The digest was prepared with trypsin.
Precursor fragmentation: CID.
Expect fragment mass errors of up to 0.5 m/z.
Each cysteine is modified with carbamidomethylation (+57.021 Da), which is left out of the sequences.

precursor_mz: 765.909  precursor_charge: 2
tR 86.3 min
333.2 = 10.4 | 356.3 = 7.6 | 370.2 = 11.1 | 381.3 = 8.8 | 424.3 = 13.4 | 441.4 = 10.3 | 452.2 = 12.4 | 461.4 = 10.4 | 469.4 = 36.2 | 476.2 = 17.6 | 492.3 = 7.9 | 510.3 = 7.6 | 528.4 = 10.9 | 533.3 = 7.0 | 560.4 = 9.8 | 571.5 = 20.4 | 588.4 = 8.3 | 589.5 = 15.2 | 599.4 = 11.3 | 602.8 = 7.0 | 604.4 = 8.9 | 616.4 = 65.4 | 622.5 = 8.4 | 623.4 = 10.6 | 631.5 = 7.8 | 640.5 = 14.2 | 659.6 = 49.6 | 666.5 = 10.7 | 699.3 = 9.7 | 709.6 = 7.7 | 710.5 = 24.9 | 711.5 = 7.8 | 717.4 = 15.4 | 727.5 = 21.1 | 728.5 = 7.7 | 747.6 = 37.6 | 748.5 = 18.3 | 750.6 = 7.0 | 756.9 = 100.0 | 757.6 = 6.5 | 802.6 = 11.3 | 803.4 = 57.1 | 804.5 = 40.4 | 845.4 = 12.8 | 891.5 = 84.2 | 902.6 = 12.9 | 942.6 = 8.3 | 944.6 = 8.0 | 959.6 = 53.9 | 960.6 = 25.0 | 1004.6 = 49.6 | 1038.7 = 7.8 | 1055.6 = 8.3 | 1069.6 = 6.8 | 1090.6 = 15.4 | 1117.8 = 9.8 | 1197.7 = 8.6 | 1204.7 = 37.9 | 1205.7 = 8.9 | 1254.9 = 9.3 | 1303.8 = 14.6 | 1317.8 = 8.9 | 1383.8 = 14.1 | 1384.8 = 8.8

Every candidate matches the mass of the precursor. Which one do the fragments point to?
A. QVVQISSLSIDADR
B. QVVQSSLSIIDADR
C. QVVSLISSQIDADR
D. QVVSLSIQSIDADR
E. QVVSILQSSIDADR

Answer: C, QVVSLISSQIDADR. Matched b and y fragment ions: 7 for A, 9 for B, 14 for C, 11 for D and 11 for E.

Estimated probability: 99%
Ions assigned:
476.2	y4
510.3	b5-NH3
589.5	y5
602.8	y11²⁺
622.5	b6-H2O
623.4	b6-NH3
640.5	b6
709.6	b7-H2O
710.5	b7-NH3
711.5	b7-NH3 M+1
717.4	y6
727.5	b7
728.5	b7 M+1
756.9	precursor-H2O²⁺
804.5	y7
891.5	y8
942.6	b9
1004.6	y9
1038.7	b10-NH3
1055.6	b10
1117.8	y10
1204.7	y11
1205.7	y11 M+1
1303.8	y12